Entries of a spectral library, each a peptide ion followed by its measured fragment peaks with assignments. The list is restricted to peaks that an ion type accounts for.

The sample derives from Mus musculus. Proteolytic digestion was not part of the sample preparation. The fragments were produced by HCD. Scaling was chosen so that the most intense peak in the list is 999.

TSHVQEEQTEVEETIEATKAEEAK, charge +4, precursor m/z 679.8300
[1319.671] 81 "y12"
[1190.628] 150 "y11"
[1169.507] 148 "b10"
[1089.579] 164 "y10"
[1022.455] 143 "b9-H2O"
[976.495] 476 "y9"
[939.417] 281 "b8"
[889.439] 445 "y16++"
[847.452] 281 "y8"
[838.915] 302 "y15++"
[829.910] 107 "y15-H2O++"
[811.358] 497 "b7"
[776.417] 211 "y7"
[774.394] 941 "y14++"
[724.860] 999 "y13++"
[715.855] 279 "y13-H2O++"
[682.316] 431 "b6"
[675.825] 193 "parent-NH3++++ M+1"
[675.573] 246 "parent-NH3++++"
[675.368] 114 "y6"
[675.323] 165 "parent-H2O++++"
[660.339] 481 "y12++"
[651.333] 143 "y12-H2O++"
[595.817] 354 "y11++"
[576.252] 246 "b10-H2O++"
[553.273] 339 "b5"
[547.273] 184 "y5"
[545.293] 130 "y10++"
[520.736] 195 "b9++"
[511.731] 282 "b9-H2O++"
[488.751] 117 "y9++"
[470.212] 158 "b8++"
[461.206] 102 "b8-H2O++"
[459.209] 95 "y4-NH3"
[425.215] 270 "b4"
[406.183] 251 "b7++"
[360.140] 115 "internal EET"
[358.161] 84 "internal EVE"
[347.193] 100 "y3"
[342.130] 176 "internal EET-H2O"
[341.662] 106 "b6++"
[326.146] 333 "b3"
[308.136] 114 "b3-H2O"
[259.093] 226 "internal EE"
[258.109] 104 "internal QE"
[243.134] 120 "internal IE"
[241.082] 229 "internal EE-H2O"
[240.098] 146 "internal QE-H2O"
[231.098] 555 "internal TE"
[229.118] 324 "internal EV"
[218.150] 603 "y2"
[215.139] 110 "internal TI"
[213.087] 265 "internal TE-H2O"
[203.103] 201 "internal TE-CO"
[201.124] 380 "y2-NH3"
[201.087] 115 "internal EA"
[197.129] 86 "internal TI-H2O"
[187.144] 130 "internal TI-CO"
[147.113] 209 "y1"
[130.087] 104 "y1-NH3"
[129.103] 628 "y1-H2O"
[110.072] 274 "immonium H"
[102.056] 777 "immonium E"
[101.071] 339 "immonium Q"
Reliability: firm

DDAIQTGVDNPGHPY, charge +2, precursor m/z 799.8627
[1184.534] 119 "y11"
[1167.507] 156 "y11-NH3"
[1166.524] 46 "y11-H2O"
[1056.475] 296 "y10"
[955.427] 202 "y9"
[898.406] 48 "y8"
[684.310] 78 "y6"
[649.307] 39 "y12++"
[583.765] 85 "y11-H2O++"
[570.267] 247 "y5"
[416.194] 52 "y3"
[415.183] 182 "b4"
[387.188] 86 "a4"
[302.098] 999 "b3"
[292.141] 75 "internal PGH"
[279.134] 176 "y2"
[274.103] 121 "a3"
[231.061] 316 "b2"
[182.081] 67 "y1"
[136.076] 464 "immonium Y"
[110.072] 130 "immonium H"
[101.071] 74 "immonium Q"
Reliability: firm

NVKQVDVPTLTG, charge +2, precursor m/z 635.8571
[1094.621] 130 "b10"
[981.537] 225 "b9"
[963.526] 384 "b9-H2O"
[783.436] 999 "b7"
[766.408] 130 "b7-NH3"
[684.368] 274 "b6"
[570.325] 500 "y11-NH3++"
[569.342] 137 "b5"
[538.809] 85 "b10-H2O++"
[488.272] 539 "y5"
[482.267] 115 "b9-H2O++"
[470.259] 156 "y5-H2O"
[442.230] 74 "internal QVDV"
[413.239] 194 "internal PTLT"
[392.221] 90 "b7++"
[312.192] 187 "internal PTL"
[294.181] 272 "internal PTL-H2O"
[290.171] 167 "y3"
[272.160] 172 "y3-H2O"
[214.119] 209 "b2"
[186.124] 368 "a2"
[177.087] 805 "y2"
[159.077] 119 "y2-H2O"
[101.071] 106 "immonium Q"
Reliability: firm

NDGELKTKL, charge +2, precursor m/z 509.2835
[903.516] 136 "y8"
[788.489] 471 "y7"
[602.425] 295 "y5"
[500.769] 203 "parent-NH3++"
[500.278] 103 "parent-H2O++"
[489.341] 275 "y4"
[471.330] 157 "y4-H2O"
[452.262] 219 "y8++"
[428.251] 98 "internal GELK"
[416.142] 185 "b4"
[394.748] 298 "y7++"
[361.245] 300 "y3"
[358.246] 154 "internal KTK"
[343.235] 114 "y3-H2O"
[302.099] 115 "internal DGE"
[300.156] 230 "internal GEL"
[287.099] 152 "b3"
[260.197] 268 "y2"
[242.187] 300 "y2-H2O"
[230.078] 999 "b2"
[213.051] 172 "b2-NH3"
[212.067] 115 "b2-H2O"
[202.083] 569 "a2"
[132.102] 316 "y1"
[102.056] 173 "immonium E"
Reliability: firm

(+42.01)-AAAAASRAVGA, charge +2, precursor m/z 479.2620
[811.442] 185 "b9"
[783.447] 104 "a9"
[773.427] 175 "y9"
[712.374] 199 "b8"
[702.389] 688 "y8"
[684.379] 77 "y8-H2O"
[641.337] 87 "b7"
[631.352] 628 "y7"
[613.341] 57 "y7-H2O"
[560.315] 300 "y6"
[473.283] 50 "y5"
[386.215] 47 "internal AASR"
[327.166] 197 "b4"
[321.171] 60 "b7++"
[312.167] 47 "b7-H2O++"
[256.129] 620 "b3"
[228.134] 127 "a3"
[214.119] 49 "internal AAA"
[185.092] 999 "b2"
[157.097] 97 "a2"
[147.076] 439 "y2"
[143.082] 157 "internal AA"
[129.066] 52 "y2-H2O"
[115.087] 147 "internal AA-CO"
[114.055] 67 "b1"
Reliability: firm